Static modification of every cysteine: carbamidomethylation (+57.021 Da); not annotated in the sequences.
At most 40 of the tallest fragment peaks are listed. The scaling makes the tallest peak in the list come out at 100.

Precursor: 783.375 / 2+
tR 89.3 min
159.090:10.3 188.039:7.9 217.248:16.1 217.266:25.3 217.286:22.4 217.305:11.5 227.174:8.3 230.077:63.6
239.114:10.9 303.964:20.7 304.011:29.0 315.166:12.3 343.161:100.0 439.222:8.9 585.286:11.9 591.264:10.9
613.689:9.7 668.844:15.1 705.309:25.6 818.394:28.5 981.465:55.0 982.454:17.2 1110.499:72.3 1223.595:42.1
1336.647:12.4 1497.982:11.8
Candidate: NDLLEYINCHFK
Certainty: 0.99
Runners-up: none
Modifications: only the fixed ones | Chemical formula: C70H104N18O21S | Explained intensity: 71% | Bond coverage: 7 of 11 | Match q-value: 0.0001 | Protein: Mitochondrial-processing peptidase subunit beta (uqcrc1, Q6PBH6)
Ions assigned: [(591.264, "y(4)"), (705.309, "y(5)"), (818.394, "y(6)"), (981.465, "y(7)"), (1110.499, "y(8)"), (1223.595, "y(9)"), (1336.647, "y(10)"), (668.844, "y(10)++"), (230.077, "b(2)"), (343.161, "b(3)"), (585.286, "b(5)"), (439.222, "b(4)-NH3"), (315.166, "a(3)"), (227.174, "internal-LL")]

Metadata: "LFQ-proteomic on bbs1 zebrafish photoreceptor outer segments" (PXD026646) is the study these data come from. Sample: Danio rerio. The sample: material: photoreceptor outer segments (retina); genotype: bbs1 knockout; time: adult, 5 months; extract: sucrose gradient enriched outer segments. Cleaved with trypsin. For these measurements the instrument was Q Exactive HF and fragmentation was done by HCD.